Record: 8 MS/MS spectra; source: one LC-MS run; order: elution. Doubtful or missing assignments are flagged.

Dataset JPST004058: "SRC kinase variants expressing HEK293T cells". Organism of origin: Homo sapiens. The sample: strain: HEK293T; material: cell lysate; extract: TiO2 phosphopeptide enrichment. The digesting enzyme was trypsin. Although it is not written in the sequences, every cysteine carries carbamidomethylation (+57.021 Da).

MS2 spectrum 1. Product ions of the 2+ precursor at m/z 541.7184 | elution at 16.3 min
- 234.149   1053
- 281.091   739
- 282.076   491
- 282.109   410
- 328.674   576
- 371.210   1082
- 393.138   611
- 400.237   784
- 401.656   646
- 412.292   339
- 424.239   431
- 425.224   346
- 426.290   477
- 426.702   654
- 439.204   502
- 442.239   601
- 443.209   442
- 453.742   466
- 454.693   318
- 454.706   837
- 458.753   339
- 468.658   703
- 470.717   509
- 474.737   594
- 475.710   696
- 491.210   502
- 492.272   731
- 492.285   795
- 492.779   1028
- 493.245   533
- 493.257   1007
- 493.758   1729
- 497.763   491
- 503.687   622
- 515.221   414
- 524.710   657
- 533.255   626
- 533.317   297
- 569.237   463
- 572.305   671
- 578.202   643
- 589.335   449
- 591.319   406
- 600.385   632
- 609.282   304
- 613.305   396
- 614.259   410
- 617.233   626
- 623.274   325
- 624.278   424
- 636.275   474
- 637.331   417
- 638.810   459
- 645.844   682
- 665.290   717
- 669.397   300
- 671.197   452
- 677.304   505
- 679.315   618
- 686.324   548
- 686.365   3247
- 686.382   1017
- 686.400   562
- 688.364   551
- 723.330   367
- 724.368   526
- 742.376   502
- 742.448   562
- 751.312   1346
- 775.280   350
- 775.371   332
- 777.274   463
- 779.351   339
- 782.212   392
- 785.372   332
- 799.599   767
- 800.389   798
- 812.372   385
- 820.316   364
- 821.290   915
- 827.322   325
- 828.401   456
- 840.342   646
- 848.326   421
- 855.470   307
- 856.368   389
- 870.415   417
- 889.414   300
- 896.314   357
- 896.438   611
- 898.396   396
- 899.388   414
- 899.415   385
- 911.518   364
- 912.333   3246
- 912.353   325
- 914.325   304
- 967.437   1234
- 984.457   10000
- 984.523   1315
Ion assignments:
ion	m/z
y6	686.365
b7-H3PO4	751.312
y3	371.210
y2	234.149
b8++	468.658
y4	442.239
y8-H3PO4	870.415
b6-H3PO4	614.259
Suggested sequence: NS[+79.9663]DPFAHSK
Est. probability: 0.90
Other candidates: nothing close
Modified residues: phosphorylation on S2 | Molecular formula: C43H64N13O18P | Explained intensity: 12%

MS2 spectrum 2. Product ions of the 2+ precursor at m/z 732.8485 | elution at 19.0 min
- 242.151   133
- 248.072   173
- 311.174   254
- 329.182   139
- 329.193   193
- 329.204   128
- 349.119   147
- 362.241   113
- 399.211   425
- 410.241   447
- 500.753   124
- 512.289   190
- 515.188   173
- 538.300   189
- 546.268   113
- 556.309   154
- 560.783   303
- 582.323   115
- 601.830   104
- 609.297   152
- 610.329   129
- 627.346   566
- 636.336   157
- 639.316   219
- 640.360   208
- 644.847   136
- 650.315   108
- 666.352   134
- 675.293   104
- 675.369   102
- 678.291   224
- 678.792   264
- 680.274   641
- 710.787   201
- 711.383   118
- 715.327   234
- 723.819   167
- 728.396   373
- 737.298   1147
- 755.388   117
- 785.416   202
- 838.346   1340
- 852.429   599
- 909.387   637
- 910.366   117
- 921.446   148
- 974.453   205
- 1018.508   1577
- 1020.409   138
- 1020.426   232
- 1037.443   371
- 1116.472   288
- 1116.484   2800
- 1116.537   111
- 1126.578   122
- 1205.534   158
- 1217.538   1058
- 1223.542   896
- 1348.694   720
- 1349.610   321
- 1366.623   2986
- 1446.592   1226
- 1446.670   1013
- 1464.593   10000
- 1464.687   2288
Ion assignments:
ion	m/z
precursor	1464.687
y8	838.346
y7	737.298
y12	1223.542
y6	680.274
y9	909.387
b6	627.346
b4-H2O	410.241
b7	728.396
y10	1037.443
b3-H2O	311.174
y7-H3PO4	639.316
b8	785.416
y3	329.193
b5-H2O	538.300
y12-H2O	1205.534
b5	556.309
b3	329.182
y10-NH3	1020.409
b2	242.151
Suggested sequence: LQSVQATGPSS[+79.9663]PGR
Est. probability: 0.80
Other candidates: LQSVQATGPS[+79.9663]SPGR [0.15]
Same sequence; the site is what is uncertain.

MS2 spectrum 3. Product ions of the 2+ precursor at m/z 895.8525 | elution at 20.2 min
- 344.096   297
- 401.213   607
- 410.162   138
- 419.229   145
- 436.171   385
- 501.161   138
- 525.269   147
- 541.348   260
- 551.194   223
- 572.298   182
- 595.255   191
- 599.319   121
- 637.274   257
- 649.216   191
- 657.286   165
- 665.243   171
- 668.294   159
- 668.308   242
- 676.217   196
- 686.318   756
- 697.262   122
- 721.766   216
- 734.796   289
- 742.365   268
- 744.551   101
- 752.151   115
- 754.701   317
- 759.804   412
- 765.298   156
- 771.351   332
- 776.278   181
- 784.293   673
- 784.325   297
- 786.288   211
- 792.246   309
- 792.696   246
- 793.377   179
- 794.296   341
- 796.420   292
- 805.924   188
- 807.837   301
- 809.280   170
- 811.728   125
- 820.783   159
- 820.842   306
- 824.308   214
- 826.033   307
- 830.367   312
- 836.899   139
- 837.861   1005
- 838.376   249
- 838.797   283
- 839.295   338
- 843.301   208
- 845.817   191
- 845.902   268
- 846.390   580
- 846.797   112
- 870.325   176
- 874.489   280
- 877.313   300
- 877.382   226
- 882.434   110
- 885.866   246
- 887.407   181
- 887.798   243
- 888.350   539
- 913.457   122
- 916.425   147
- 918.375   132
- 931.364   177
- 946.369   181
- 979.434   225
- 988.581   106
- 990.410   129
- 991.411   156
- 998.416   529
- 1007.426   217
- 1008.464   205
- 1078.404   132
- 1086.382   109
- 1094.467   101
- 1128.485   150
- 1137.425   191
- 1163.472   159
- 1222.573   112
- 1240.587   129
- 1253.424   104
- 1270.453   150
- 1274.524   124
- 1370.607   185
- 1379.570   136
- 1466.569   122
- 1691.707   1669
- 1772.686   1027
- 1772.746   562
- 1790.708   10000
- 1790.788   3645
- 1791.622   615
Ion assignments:
ion	m/z
precursor	1790.708
y6-H3PO4	686.318
y6	784.293
y3	401.213
y8	998.416
b3	436.171
b7-NH3	877.313
a8	979.434
b4	551.194
b8	1007.426
b6-NH3	776.278
b5	665.243
b10-H3PO4	1163.472
b8-NH3 iso1	991.411
b8-NH3	990.410
y5	697.262
y12-NH3	1466.569
b9	1094.467
Suggested sequence: FCQDNQTISS[+79.9663]EPER
Est. probability: 0.90
Other candidates: nothing close
Modified residues: phosphorylation on S10 | Molecular formula: C69H108N21O31PS | Explained intensity: 38%

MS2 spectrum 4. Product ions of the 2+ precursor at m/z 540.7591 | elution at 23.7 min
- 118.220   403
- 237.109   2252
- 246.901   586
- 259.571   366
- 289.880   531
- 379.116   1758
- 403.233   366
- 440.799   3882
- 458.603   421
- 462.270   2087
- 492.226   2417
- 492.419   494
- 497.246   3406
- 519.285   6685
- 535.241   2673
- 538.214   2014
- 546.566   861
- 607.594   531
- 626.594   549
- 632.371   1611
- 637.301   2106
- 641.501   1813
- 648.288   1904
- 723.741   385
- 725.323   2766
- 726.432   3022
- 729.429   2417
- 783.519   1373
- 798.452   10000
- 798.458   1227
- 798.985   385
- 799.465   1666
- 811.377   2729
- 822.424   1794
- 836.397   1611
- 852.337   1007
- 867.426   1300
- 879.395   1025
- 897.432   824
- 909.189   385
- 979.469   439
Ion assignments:
ion	m/z
y8-H3PO4	798.452
y5	519.285
y9++	497.246
y7	729.429
y4	462.270
y6	632.371
y8-NH3	879.395
Suggested sequence: SPS[+79.9663]PLGTSVR
Est. probability: 0.95
Other candidates: nothing close
Modified residues: phosphorylation on S3 | Molecular formula: C42H74N13O18P | Explained intensity: 37%

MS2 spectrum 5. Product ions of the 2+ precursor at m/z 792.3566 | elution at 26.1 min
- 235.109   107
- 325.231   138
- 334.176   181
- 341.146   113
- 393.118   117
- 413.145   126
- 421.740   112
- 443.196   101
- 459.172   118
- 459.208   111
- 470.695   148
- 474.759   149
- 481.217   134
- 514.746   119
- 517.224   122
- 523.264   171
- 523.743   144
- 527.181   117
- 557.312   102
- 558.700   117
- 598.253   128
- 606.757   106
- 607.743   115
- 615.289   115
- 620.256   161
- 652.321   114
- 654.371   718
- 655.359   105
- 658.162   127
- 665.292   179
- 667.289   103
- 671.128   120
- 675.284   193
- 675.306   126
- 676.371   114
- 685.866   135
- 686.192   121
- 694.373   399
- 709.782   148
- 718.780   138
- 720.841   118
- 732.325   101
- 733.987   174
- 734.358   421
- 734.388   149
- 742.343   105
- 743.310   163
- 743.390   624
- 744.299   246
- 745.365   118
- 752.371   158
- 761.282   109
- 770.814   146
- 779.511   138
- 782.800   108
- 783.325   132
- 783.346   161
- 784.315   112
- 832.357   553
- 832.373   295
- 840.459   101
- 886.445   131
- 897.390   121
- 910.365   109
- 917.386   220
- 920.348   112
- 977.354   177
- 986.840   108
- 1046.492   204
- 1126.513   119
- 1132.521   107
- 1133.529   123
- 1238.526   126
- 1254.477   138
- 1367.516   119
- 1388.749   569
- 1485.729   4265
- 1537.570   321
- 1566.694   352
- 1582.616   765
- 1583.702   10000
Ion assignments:
ion	m/z
precursor	1583.702
y5	654.371
b8-H3PO4	832.357
y8	1046.492
precursor-H2O++	783.346
y8-H3PO4++	474.759
y8++	523.743
y9	1133.529
y8-H2O++	514.746
y10-NH3++	615.289
y4	557.312
Suggested sequence: GLS[+79.9663]LSPQS[+79.9663]PPERR
Est. probability: 0.55
Other candidates: GLSLS[+79.9663]PQS[+79.9663]PPERR [0.35]
Same sequence; the site is what is uncertain.

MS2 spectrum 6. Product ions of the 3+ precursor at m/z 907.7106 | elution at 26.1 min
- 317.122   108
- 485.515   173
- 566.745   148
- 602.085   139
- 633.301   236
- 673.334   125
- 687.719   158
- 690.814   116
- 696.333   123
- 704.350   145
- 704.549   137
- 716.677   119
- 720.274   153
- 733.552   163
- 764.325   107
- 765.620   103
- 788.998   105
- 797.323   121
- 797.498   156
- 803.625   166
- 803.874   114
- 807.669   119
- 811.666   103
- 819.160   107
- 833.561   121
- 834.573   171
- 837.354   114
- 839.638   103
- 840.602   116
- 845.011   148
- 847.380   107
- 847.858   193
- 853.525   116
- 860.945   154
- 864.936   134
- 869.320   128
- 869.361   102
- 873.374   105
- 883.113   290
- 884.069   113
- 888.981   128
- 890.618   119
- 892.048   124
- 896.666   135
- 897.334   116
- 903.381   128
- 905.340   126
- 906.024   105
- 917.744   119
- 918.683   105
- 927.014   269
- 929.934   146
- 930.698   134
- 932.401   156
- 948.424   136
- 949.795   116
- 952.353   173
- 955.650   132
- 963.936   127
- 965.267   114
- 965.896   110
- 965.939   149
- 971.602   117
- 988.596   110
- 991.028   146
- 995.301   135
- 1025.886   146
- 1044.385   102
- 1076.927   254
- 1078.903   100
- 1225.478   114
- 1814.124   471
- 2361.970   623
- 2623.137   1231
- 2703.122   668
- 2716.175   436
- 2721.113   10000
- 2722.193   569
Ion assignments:
ion	m/z
precursor	2721.113
y22	2361.970
y6	673.334
b7-H3PO4	696.333
b20-H2O++	1044.385
Suggested sequence: TEEPLGS[+79.9663]PHPSGTVES[+79.9663]PGEGPQDTR
Est. probability: 0.45
Other candidates: SLAALDALNTDDENDEEEY[+79.9663]EAWK [0.15]
The fragments do not clearly separate these candidates.

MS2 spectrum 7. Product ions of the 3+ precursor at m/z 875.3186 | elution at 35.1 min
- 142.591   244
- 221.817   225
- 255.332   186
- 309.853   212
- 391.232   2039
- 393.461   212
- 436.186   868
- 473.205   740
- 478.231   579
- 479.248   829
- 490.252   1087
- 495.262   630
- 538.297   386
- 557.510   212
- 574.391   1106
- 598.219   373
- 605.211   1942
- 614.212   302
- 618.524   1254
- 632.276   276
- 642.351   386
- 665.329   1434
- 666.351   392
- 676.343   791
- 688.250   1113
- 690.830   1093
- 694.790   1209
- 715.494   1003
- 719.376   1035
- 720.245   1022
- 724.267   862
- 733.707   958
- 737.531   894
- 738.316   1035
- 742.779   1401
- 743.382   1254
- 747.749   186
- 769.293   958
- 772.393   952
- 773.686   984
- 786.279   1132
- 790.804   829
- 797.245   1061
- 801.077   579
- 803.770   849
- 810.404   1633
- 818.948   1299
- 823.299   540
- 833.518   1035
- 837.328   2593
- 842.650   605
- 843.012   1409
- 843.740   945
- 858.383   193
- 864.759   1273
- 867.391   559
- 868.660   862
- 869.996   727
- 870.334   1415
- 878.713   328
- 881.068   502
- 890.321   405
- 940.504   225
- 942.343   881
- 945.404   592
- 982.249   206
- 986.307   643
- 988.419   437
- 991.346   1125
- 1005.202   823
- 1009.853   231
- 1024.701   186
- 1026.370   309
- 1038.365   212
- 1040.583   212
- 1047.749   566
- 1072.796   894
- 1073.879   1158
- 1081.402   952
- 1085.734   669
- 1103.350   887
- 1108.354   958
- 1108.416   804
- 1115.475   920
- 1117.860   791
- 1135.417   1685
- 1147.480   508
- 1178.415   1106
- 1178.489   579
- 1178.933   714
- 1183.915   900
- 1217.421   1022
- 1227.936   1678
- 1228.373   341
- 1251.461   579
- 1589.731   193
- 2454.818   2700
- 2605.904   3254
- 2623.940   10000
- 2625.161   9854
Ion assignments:
ion	m/z
precursor	2623.940
y3	391.232
y17++	1073.879
y9-NH3	1178.415
b19-H2O++	1108.354
y8	1081.402
y19++	1183.915
b9++	473.205
precursor-H3PO4+++	842.650
b9	945.404
b5	478.231
b11	1147.480
y4	538.297
y9++	598.219
Suggested sequence: AVSGYQSHDDSS[+79.9663]DNSECS[+79.9663]FPFK
Est. probability: 0.30
Other candidates: AVSGYQSHDDSS[+79.9663]DNS[+79.9663]ECSFPFK [0.25]; AVSGYQSHDDS[+79.9663]SDNSECS[+79.9663]FPFK [0.15]; AVSGYQSHDDS[+79.9663]SDNS[+79.9663]ECSFPFK [0.10]
Same sequence; the site is what is uncertain.

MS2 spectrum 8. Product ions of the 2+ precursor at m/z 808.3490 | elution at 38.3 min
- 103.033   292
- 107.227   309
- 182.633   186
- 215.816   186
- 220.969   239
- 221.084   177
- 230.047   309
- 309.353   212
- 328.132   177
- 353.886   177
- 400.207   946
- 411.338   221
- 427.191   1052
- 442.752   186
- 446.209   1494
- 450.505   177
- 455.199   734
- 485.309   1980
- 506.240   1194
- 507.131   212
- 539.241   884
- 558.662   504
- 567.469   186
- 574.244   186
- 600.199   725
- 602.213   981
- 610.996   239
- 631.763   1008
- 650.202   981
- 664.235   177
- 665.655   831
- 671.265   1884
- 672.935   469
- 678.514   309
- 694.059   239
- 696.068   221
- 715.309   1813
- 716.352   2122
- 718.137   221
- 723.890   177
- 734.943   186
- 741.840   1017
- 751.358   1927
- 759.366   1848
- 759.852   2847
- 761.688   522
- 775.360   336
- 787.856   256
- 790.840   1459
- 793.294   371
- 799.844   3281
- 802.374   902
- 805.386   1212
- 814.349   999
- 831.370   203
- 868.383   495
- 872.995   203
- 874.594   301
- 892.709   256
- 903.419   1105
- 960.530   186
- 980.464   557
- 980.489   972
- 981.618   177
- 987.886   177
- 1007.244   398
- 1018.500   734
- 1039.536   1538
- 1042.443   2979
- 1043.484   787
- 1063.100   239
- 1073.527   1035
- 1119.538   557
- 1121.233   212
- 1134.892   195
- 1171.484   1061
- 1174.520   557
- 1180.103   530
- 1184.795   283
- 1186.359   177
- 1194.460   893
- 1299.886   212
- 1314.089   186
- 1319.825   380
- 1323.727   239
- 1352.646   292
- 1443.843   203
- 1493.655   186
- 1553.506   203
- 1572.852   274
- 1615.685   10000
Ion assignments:
ion	m/z
precursor	1615.685
precursor-NH3++	799.844
y8	1042.443
y6-H3PO4	716.352
b6-H2O	671.265
precursor-H3PO4++	759.366
b8	903.419
y9	1171.484
b4-H2O	427.191
y9-H3PO4	1073.527
y6	814.349
b7	802.374
y7-H2O++	455.199
y4	600.199
b5	574.244
Suggested sequence: EPAFEDITLES[+79.9663]ER
Est. probability: 0.90
Other candidates: nothing close
Modified residues: phosphorylation on S11 | Molecular formula: C66H103N16O29P | Explained intensity: 42%